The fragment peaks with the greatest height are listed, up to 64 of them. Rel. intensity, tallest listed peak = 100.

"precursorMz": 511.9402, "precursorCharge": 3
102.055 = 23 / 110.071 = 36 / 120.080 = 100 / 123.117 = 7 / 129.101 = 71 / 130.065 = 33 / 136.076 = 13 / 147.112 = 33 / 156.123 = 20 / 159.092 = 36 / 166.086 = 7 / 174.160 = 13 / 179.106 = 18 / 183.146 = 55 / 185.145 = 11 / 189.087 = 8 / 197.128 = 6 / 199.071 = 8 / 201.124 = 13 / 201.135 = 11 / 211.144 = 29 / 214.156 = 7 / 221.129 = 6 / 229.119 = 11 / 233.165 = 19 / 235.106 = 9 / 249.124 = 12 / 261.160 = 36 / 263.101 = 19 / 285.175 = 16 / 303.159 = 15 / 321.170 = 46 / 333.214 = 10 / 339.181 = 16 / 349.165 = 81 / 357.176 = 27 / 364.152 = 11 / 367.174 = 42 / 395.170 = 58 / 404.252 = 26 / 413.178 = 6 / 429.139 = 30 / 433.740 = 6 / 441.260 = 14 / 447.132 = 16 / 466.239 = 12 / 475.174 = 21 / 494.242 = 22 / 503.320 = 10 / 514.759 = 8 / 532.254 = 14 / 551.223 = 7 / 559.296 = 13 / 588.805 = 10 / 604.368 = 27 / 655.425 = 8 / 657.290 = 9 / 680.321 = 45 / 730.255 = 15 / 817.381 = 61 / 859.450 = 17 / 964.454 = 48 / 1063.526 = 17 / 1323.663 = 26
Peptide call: PLFLVFHGGSGSSTK - probable
Modified residues: none
Formula: C71H108N18O20
Theoretical neutral mass: 1532.7987 Da
Precursor error: +0.0 ppm
Backbone bonds with an ion: 7 of 14
Precursor neutral mass: 1532.799 Da
Order taken from the database: P1-L2, G8-T14
Fragment assignments:
102.055 = 23 ? / 110.071 = 36 imm. H / 120.080 = 100 imm. F / 123.117 = 7 ? / 129.101 = 71 y1-H2O / 130.065 = 33 ? / 136.076 = 13 ? / 147.112 = 33 y1 / 156.123 = 20 ? / 159.092 = 36 y3-H2O^2 / 166.086 = 7 ? / 174.160 = 13 ? / 179.106 = 18 ? / 183.146 = 55 a2 / 185.145 = 11 ? / 189.087 = 8 ? / 197.128 = 6 ? / 199.071 = 8 ? / 201.124 = 13 ? / 201.135 = 11 ? / 211.144 = 29 b2 / 214.156 = 7 ? / 221.129 = 6 ? / 229.119 = 11 ? / 233.165 = 19 ? / 235.106 = 9 ? / 249.124 = 12 ? / 261.160 = 36 ? / 263.101 = 19 ? / 285.175 = 16 ? / 303.159 = 15 ? / 321.170 = 46 ? / 333.214 = 10 ? / 339.181 = 16 ? / 349.165 = 81 ? / 357.176 = 27 ? / 364.152 = 11 ? / 367.174 = 42 ? / 395.170 = 58 ? / 404.252 = 26 ? / 413.178 = 6 ? / 429.139 = 30 ? / 433.740 = 6 ? / 441.260 = 14 ? / 447.132 = 16 ? / 466.239 = 12 ? / 475.174 = 21 ? / 494.242 = 22 ? / 503.320 = 10 ? / 514.759 = 8 ? / 532.254 = 14 y11^2 / 551.223 = 7 ? / 559.296 = 13 ? / 588.805 = 10 y12^2 / 604.368 = 27 ? / 655.425 = 8 ? / 657.290 = 9 ? / 680.321 = 45 y8 / 730.255 = 15 ? / 817.381 = 61 y9 / 859.450 = 17 ? / 964.454 = 48 y10 / 1063.526 = 17 y11 / 1323.663 = 26 y13

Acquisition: Proteins were subjected to digestion with trypsin.